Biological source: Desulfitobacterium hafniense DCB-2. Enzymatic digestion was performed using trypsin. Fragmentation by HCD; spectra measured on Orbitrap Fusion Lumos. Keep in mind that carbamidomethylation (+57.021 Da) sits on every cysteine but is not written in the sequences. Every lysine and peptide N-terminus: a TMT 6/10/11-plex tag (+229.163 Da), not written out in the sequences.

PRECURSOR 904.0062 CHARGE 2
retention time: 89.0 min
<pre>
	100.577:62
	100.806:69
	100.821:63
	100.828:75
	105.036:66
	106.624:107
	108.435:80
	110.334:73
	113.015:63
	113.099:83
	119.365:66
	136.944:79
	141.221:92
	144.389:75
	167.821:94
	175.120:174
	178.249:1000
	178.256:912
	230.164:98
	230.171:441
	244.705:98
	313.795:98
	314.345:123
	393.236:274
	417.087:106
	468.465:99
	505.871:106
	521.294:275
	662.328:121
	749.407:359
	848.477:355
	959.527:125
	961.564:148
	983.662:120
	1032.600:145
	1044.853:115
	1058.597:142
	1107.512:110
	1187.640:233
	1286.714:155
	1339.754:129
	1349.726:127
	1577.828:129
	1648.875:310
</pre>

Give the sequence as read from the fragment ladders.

The precursor sits at m/z 904.0062 with charge 2+, so the neutral mass is 1805.998 Da.

y series from the C-terminal end, starting value H2O + H+ (19.018):
y1 175.120: +156.102 = R
y 662.328: +487.208 = a stretch that the mass alone does not identify
y 959.527: +297.199 = a stretch that the mass alone does not identify
y 1058.597: +99.070 = V
y 1187.640: +129.043 = E
y 1286.714: +99.074 = V
MH+ - last y ion: 520.29 = possibly Q + Y, after taking off the terminal +229.16

Take a proton (1.007) as the start and read the b series from the N-terminus:
b1 393.236: +392.229 = Y with the terminal +229.16
b2 521.294: +128.058 = Q
b4 749.407: +228.113 = possibly D + L/I, or E + V, or M + P
b5 848.477: +99.070 = V
b6 961.564: +113.087 = L/I
b7 1032.600: +71.036 = A

Given the precursor mass, the b ion at 1032.600 and the y ion at 662.328 break bonds that are 113.08 apart: L/I

Partial sequence: YQVEVLAL[487.208]R. L stands for leucine or isoleucine, which have the same mass.

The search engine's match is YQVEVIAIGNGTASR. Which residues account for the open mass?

- GNGTAS: calculated 487.203, observed 487.208
Whole peptide: calculated 1805.984 Da, measured 1805.998.

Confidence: 99%
Assignments:
  175.120 y1
  230.171 cleaved tag
  393.236 b1
  521.294 b2
  662.328 y7
  749.407 b4
  848.477 b5
  959.527 y10
  961.564 b6
  1032.600 b7
  1058.597 y11
  1187.640 y12
  1286.714 y13